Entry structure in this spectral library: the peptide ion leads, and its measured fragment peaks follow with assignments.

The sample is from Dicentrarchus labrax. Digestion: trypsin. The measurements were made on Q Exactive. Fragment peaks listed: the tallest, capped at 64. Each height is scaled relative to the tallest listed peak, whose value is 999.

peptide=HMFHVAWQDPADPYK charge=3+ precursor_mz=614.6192
129.102,289(y1-18)  130.065,199  130.086,219(y1-17)  132.081,82  136.076,259(imm Y)  147.113,293(y1)  159.092,729(imm W)  169.134,69
170.060,139  175.119,107  187.087,130  193.109,158  203.121,72  204.113,58  213.087,59(internal DP)  230.128,62(internal AW-28)
233.128,257(internal PY-28)  240.098,52  240.134,81  241.112,61(a2)  244.093,84(internal QD)  258.123,120(internal AW)  261.123,202(internal PY)  263.123,137
269.107,226(b2)  277.121,233(b4^2)  284.124,433(internal DPA)  285.135,81(internal FH)  298.118,60  310.176,193(y2)  312.657,68  326.654,148(b5^2)
362.173,81(b6^2)  384.203,106(internal FHV)  398.164,206(b3-18)  399.150,113(internal DPAD)  407.229,999(y3)  413.146,56  416.175,228(b3)  430.171,55(internal WQD)
444.170,193  475.262,55  487.261,60  519.243,63(b8^2)  522.257,64(y4)  525.239,137(a4)  543.239,108  553.234,521(b4)
576.755,109(b9^2)  593.294,52(y5)  624.308,108(a5)  652.303,180(b5)  671.408,72  690.346,812(y6)  695.344,74(a6)  723.339,356(b6)
805.371,206(y7)  842.442,57  909.417,84(b7)  916.408,124(y8-17)  933.428,67(y8)  1119.515,112(y9)  1152.503,71(b9)  1190.539,58(y10)
Match confidence: very high

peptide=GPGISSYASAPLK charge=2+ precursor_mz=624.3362
92.486,218  101.072,85  102.056,78  102.781,62  110.072,392  112.827,63  115.087,127  120.081,105
121.717,71  127.087,555(a2)  129.103,449(y1-18)  130.065,152  130.087,116(y1-17)  136.076,222(imm Y)  143.118,211  143.632,68
147.113,355(y1)  148.607,67  153.066,70  155.082,563(b2)  170.060,202  173.129,288  174.171,66  175.119,277
180.342,64  183.834,73  196.768,77  202.127,100  211.145,108(internal PL)  212.103,808(b3)  215.646,67  226.119,74
256.146,76  260.088,129  260.197,87(y2)  279.182,267  283.346,82  292.592,64  297.193,999(a4)  299.137,88
313.151,135  325.187,151(b4)  345.224,113  357.250,761(y3)  366.137,74  428.288,256(y4)  502.334,166  510.213,78
515.319,221(y5)  556.302,79  571.321,534  586.355,155(y6)  614.824,106  617.364,89  667.162,76  676.367,87
708.375,83  749.419,105(y7)  809.429,88  836.450,267(y8)  842.271,74  891.565,219  923.485,723(y9)  1093.588,142(y11)
Match confidence: very high